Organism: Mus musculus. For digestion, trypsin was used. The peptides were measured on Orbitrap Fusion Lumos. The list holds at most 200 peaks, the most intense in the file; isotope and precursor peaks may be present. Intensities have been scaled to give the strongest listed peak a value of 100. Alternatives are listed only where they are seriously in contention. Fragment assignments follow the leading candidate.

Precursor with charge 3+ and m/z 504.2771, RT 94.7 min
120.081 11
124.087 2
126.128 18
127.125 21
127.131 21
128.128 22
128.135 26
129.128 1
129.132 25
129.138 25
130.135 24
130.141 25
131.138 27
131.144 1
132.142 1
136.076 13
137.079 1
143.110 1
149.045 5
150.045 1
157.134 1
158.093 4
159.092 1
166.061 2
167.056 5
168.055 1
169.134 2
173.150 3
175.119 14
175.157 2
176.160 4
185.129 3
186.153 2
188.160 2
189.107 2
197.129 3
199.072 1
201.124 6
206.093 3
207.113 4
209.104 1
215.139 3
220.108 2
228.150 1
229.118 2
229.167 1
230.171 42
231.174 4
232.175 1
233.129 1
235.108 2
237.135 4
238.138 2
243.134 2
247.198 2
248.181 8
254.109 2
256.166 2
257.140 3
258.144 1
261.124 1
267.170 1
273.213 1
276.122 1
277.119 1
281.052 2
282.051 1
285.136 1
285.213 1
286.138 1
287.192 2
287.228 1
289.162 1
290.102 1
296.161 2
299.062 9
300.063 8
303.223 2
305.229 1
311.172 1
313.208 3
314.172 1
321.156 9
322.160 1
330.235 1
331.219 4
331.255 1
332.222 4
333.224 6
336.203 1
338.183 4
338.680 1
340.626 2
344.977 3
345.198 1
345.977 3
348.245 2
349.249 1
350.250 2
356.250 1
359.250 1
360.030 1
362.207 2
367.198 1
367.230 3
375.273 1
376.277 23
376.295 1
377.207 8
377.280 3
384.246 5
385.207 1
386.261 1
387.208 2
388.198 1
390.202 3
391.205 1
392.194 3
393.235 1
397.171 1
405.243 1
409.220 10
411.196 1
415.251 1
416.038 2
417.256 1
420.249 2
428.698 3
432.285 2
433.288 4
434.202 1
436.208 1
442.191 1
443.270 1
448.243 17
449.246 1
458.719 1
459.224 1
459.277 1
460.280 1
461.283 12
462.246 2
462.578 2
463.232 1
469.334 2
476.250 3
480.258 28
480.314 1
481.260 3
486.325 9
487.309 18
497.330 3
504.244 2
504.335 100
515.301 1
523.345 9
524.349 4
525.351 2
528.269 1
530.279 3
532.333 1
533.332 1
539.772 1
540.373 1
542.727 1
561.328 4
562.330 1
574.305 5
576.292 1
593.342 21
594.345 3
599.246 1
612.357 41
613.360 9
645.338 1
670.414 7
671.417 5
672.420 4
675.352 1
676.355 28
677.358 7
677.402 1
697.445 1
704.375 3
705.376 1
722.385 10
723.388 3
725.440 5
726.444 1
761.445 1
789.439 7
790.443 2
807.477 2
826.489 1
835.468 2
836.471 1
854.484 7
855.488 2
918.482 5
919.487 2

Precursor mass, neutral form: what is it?
1509.809 Da, where the mass equals 3 times (m/z − 1.00728).

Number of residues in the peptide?
It contains 11 residues.

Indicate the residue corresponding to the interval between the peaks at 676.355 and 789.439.
The step is 113.084; leucine or isoleucine (L/I) has residue mass 113.084 and matches it.

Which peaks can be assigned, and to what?
intact tag = 230.17, b4-CH4SO = 612.36, b4 = 676.36, y4 = 480.26, reporter = 131.14, reporter = 128.14, reporter = 129.14, reporter = 130.14, reporter = 129.13, reporter = 130.14, reporter = 128.13, y5 = 593.34, reporter = 127.13, reporter = 127.13, reporter = 126.13, b2 = 448.24, y1 = 175.12, Y immonium = 136.08, y3 = 409.22, y6 = 722.39, y2-NH3 = 321.16, b4-CH4SO M+1 = 613.36, b1 = 377.21, b6-CH4SO = 854.48, b4 M+1 = 677.36, b5 = 789.44, b6 = 918.48, b2-CH4SO = 384.25, b5-CH4SO = 725.44, y1-NH3 = 158.09, y2 = 338.18, b3 = 561.33, intact tag M+1 = 231.17, y6 M+1 = 723.39, b3-CH4SO = 497.33, y5 M+1 = 594.35, y3-NH3 = 392.19, y6-H2O = 704.38, y4 M+1 = 481.26, b6-CH4SO M+1 = 855.49, EIA-H2O internal = 296.16, b5 M+1 = 790.44, a2 = 420.25, IAA internal = 256.17, b6 M+1 = 919.49, y4-H2O = 462.25, y7 = 835.47, y4-NH3 = 463.23, Y immonium M+1 = 137.08, a3 = 533.33, b3 M+1 = 562.33, reporter = 131.14, b2 M+1 = 449.25, y2-NH3 M+1 = 322.16, reporter M+1 = 132.14, b5-CH4SO M+1 = 726.44, reporter = 129.13, y6-H2O M+1 = 705.38, y7 M+1 = 836.47, EIA internal = 314.17, a5 = 761.45, EIAA internal = 385.21, intact tag M+2 = 232.18

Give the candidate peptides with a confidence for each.
[+229.1629]-M[+15.9949]ALDIEIAAYR
Confidence: almost certain
Close rivals: none found

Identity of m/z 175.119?
At m/z 175.119 the ion is y1, which denotes the last residue (R), charge 1+.